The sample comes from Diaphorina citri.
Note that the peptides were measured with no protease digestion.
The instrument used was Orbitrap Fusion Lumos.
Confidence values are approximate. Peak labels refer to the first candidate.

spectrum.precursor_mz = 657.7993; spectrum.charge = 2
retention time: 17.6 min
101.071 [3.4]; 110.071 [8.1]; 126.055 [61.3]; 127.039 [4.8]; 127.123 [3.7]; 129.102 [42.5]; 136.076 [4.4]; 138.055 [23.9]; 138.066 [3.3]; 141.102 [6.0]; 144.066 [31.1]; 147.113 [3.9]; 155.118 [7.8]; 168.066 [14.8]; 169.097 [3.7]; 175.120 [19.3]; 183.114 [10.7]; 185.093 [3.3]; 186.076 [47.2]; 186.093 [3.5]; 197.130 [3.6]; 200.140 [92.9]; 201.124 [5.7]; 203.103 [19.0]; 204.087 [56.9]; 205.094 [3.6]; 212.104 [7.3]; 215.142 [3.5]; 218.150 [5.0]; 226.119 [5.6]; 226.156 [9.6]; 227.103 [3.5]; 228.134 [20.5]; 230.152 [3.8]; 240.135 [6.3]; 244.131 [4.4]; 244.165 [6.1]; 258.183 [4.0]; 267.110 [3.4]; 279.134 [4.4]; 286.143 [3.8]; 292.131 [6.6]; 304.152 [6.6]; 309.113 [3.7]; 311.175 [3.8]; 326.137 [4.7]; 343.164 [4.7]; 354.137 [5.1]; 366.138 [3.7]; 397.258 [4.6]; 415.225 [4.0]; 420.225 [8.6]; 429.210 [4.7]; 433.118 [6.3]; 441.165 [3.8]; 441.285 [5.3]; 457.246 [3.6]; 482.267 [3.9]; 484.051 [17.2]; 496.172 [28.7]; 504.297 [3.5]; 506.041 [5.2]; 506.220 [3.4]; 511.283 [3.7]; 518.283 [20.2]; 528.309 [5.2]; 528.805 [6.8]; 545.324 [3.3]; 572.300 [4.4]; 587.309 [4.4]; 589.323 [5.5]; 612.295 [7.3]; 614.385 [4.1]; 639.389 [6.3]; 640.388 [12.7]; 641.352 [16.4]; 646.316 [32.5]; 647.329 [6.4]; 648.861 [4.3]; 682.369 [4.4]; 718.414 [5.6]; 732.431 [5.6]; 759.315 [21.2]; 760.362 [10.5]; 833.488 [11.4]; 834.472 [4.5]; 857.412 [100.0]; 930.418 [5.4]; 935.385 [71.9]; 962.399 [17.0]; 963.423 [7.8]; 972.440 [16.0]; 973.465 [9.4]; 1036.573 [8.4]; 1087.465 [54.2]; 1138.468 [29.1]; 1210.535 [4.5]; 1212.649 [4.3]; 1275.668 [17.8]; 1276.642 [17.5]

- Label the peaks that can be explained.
  857.412 (y8), 200.140 (a2), 1087.465 (y10), 646.316 (y6), 228.134 (b2), 175.120 (y1), 972.440 (y9), 760.362 (y7), 420.225 (y4), 326.137 (b3-NH3), 343.164 (b3), 429.210 (y8 2+), 441.165 (b4-NH3)

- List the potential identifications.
  NIDDPNPESGTR
Chance of being right: 0.99

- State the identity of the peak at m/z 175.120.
  Peak at m/z 175.120, assigned y1: the last residue (R), charge 1+.